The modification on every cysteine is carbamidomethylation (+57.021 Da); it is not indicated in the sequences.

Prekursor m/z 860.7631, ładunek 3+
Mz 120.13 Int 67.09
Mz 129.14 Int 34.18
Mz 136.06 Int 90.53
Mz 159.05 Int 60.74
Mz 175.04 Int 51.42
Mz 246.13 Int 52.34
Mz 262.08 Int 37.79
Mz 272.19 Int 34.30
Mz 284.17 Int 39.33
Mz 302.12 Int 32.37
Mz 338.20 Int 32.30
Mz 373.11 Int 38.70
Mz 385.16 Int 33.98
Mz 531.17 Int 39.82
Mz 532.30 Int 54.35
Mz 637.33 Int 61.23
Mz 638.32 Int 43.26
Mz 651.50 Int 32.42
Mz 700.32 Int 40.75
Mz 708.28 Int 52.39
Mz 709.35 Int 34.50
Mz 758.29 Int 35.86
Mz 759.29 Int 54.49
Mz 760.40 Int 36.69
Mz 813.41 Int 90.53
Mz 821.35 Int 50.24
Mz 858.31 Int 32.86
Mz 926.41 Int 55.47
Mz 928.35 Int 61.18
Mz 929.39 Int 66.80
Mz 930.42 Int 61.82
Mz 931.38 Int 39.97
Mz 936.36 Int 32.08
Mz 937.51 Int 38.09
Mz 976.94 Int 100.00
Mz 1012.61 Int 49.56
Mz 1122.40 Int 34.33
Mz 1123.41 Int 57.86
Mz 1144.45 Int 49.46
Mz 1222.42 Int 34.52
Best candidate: TSLAGDTLDNSNGIVWDLAWLYR (90%)
Modified residues: none
Formula: C116H174N30O37
Theoretical neutral mass: 2579.2656 Da
Precursor error: +0.7 ppm
Intensity explained: 30%
Observed mass: 2579.267 Da
Fragment annotation: 175.04 is y1; 338.20 is y2; 637.33 is y4; 708.28 is y5; 821.35 is y6; 936.36 is y7; 1122.40 is y8; 302.12 is b3; 373.11 is b4; 759.29 is b8; 136.06 is immonium Y; 159.05 is immonium W

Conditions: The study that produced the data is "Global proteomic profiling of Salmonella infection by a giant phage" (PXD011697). Taxonomy: Salmonella phage SPN3US. The sample: material: cells; medium: M9CA medium with glucose. The protease used was trypsin. MS/MS acquired on Orbitrap Fusion Lumos. MS2 resolution: low (0.5 m/z tolerance).